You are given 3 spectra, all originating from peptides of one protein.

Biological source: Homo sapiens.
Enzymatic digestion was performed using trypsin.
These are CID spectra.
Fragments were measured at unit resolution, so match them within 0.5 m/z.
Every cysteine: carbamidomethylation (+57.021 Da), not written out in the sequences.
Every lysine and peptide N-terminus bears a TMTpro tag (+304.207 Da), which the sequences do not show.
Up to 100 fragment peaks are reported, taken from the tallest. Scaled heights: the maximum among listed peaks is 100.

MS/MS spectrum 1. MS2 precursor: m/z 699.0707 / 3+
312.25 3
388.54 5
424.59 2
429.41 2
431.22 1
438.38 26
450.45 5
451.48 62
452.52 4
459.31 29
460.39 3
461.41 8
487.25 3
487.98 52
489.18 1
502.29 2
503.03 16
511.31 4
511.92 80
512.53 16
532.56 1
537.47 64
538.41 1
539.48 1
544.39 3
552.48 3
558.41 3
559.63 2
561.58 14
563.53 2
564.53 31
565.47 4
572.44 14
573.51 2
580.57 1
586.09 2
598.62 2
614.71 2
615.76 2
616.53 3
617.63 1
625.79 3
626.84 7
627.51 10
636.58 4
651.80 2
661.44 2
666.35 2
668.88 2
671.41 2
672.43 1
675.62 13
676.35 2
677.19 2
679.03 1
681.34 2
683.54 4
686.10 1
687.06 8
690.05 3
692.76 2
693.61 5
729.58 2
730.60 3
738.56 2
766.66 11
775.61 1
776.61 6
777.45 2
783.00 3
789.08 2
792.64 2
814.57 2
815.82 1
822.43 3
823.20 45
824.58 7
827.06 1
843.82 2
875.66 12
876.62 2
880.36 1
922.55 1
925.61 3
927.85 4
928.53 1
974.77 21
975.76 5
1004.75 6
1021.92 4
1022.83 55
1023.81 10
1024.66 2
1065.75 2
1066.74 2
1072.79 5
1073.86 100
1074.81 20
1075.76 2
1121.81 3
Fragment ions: 451.48 (y1 +K); 564.53 (y2 +I); 824.58 (y4 +ME); 925.61 (y5 +T); 1022.83 (y6 +P); 511.92 (y6(2+)); 1121.81 (y7 +V); 561.58 (y7(2+)); 776.61 (b4); 875.66 (b5 +V); 438.38 (b5(2+)); 974.77 (b6 +V); 487.98 (b6(2+)); 1073.86 (b7 +V); 537.47 (b7(2+)); 586.09 (b8(2+) +P); 636.58 (b9(2+) +T); 766.66 (b11(2+) +ME); 823.20 (b12(2+) +I); 675.62 (y3-H2O); 503.03 (y6-H2O(2+)); 627.51 (b9-H2O(2+)); 452.52 (y1 isotope); 565.47 (y2 isotope); 777.45 (b4 isotope); 876.62 (b5 isotope); 975.76 (b6 isotope); 1023.81 (y6 isotope); 1074.81 (b7 isotope)
Proposed peptide: NLEDVVVPTMEIK [secure, 99%]

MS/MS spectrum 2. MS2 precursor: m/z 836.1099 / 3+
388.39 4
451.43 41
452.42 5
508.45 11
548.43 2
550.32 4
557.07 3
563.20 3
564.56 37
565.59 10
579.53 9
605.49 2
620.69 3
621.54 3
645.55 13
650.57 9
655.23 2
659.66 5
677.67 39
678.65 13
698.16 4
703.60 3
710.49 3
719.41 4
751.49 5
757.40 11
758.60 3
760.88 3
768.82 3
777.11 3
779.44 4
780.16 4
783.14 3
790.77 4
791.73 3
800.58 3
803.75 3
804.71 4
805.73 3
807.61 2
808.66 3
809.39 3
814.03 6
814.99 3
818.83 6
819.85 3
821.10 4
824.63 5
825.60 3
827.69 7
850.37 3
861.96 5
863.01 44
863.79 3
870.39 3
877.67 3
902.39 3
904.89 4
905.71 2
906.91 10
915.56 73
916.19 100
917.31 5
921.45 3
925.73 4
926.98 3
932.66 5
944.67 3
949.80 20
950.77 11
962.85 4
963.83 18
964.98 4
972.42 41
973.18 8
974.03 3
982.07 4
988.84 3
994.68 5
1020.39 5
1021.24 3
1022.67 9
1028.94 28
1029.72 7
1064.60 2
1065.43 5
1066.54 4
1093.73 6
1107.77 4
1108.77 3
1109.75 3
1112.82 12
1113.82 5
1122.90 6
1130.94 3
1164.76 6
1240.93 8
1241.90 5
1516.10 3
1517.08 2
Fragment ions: 451.43 (y1 +K); 564.56 (y2 +L); 677.67 (y3 +L); 790.77 (y4 +I); 904.89 (y5 +N); 698.16 (y10(2+)); 949.80 (b7); 1112.82 (b8 +Y); 1240.93 (b10 +GA); 915.56 (b15(2+)); 972.42 (b16(2+) +L); 1028.94 (b17(2+) +L); 906.91 (b15-H2O(2+)); 452.42 (y1 isotope); 565.59 (y2 isotope); 905.71 (y5 isotope); 950.77 (b7 isotope); 1113.82 (b8 isotope); 1241.90 (b10 isotope)
Proposed peptide: DSSNGAIYGADCSNILLK [secure, 99%]

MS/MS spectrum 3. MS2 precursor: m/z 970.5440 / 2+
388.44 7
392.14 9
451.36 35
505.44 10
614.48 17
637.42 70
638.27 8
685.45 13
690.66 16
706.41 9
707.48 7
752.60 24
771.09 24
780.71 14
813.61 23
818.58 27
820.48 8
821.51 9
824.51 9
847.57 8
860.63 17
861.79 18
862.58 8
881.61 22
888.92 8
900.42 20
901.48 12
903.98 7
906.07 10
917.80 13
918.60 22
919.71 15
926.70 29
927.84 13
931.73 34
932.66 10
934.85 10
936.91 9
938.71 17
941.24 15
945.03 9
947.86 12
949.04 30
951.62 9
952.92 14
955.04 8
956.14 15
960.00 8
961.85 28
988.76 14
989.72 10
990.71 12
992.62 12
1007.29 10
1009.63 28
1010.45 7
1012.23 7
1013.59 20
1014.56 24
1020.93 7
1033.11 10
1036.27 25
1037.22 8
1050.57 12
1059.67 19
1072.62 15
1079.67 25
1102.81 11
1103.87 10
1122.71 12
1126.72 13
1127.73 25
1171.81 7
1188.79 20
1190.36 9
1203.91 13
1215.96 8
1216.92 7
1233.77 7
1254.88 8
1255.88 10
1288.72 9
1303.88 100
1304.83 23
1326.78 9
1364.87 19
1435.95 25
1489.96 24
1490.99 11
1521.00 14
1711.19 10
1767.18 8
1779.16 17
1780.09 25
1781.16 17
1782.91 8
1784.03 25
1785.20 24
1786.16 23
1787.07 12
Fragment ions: 451.36 (y1 +K); 637.42 (y2 +W); 752.60 (y3 +D); 881.61 (y4 +E); 1009.63 (y5 +Q); 1122.71 (y6 +I); 1364.87 (y8 +NQ); 1435.95 (y9 +A); 505.44 (b2 +SI); 690.66 (b4 +AN); 818.58 (b5 +Q); 931.73 (b6 +I); 1059.67 (b7 +Q); 1188.79 (b8 +E); 1303.88 (b9 +D); 1489.96 (b10 +W); 992.62 (y5-NH3); 1233.77 (y7-NH3); 1171.81 (b8-NH3); 961.85 (precursor-H2O(2+)); 638.27 (y2 isotope); 932.66 (b6 isotope); 1010.45 (y5 isotope); 1304.83 (b9 isotope); 1490.99 (b10 isotope)
Proposed peptide: SIANQIQEDWK [secure, 99%]

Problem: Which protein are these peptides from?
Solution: Serine-protein kinase ATM (ATM, Q13315).